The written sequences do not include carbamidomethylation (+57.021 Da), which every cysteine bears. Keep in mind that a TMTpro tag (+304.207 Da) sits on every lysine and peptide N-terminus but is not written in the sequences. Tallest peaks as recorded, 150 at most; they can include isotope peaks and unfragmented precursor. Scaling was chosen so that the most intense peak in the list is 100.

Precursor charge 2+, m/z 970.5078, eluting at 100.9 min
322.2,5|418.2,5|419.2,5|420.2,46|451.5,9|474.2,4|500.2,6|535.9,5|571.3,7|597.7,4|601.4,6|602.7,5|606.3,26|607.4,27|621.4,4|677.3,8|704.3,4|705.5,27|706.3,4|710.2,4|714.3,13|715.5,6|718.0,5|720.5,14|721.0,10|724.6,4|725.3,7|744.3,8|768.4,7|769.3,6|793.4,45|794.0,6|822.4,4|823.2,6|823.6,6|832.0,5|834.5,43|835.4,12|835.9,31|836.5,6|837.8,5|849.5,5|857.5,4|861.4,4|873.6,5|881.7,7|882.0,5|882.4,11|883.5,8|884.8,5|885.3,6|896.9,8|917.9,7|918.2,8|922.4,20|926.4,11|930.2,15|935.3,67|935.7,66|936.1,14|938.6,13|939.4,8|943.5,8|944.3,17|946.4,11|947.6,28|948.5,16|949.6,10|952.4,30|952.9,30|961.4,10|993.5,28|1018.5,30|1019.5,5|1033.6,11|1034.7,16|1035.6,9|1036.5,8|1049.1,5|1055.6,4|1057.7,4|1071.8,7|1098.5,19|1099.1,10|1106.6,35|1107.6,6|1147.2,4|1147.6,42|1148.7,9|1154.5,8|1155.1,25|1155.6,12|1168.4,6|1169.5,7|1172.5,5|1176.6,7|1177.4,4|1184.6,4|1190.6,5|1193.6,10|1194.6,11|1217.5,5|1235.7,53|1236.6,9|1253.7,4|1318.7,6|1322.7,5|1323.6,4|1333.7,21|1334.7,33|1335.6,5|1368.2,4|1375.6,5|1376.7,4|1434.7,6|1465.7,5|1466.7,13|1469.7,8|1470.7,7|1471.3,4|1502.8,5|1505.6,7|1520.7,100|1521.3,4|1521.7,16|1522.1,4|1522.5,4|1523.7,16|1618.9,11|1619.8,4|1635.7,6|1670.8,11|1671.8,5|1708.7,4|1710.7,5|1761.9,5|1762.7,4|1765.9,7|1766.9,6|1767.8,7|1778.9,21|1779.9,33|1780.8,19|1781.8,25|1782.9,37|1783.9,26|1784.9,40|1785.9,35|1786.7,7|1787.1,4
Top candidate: DWVELAEGETALFR
Match probability: 0.99
Not ruled out: -
Mods: only the fixed ones; Formula: C82[13C]7H135N19[15N]2O27; Monoisotopic mass: 1939.0012 Da; Error: -0.1 ppm; Cleavages seen: 11 of 13; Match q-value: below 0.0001; Protein's organism: Streptomyces formicae; Order not fixed by the main ion series: G8-E9, A11-L12
Ions assigned: 322.2: y2 | 607.4: y5 | 793.4: y7 | 922.4: y8 | 993.5: y9 | 1106.6: y10 | 1235.7: y11 | 1334.7: y12 | 1520.7: y13 | 420.2: b1 | 606.3: b2 | 705.5: b3 | 834.5: b4 | 947.6: b5 | 1018.5: b6 | 1147.6: b7 | 1333.7: b9 | 1434.7: b10 | 1618.9: b12 | 1765.9: b13 | 418.2: y3-NH3 | 1502.8: y13-H2O | 677.3: a3 | 1176.6: a8 | 961.4: p-H2O 2+ | 706.3: b3 M+1 | 835.4: b4 M+1 | 948.5: b5 M+1 | 1019.5: b6 M+1 | 1107.6: y10 M+1 | 1148.7: b7 M+1 | 1236.6: y11 M+1 | 1335.6: y12 M+1 | 1619.8: b12 M+1 | 1766.9: b13 M+1

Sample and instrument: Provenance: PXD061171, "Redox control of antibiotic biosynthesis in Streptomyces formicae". The material is from Streptomyces formicae. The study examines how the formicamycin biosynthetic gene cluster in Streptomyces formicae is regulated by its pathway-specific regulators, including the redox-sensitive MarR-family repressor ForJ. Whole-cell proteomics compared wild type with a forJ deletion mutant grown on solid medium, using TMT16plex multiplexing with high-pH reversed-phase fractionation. Recorded for this sample: material: whole-cell biomass; medium: SFM agar; time: 5 days growth. Proteolysis was carried out with trypsin. Spectra were recorded on Orbitrap Eclipse using CID fragmentation. Low-resolution MS/MS; allow 0.5 m/z on fragment masses.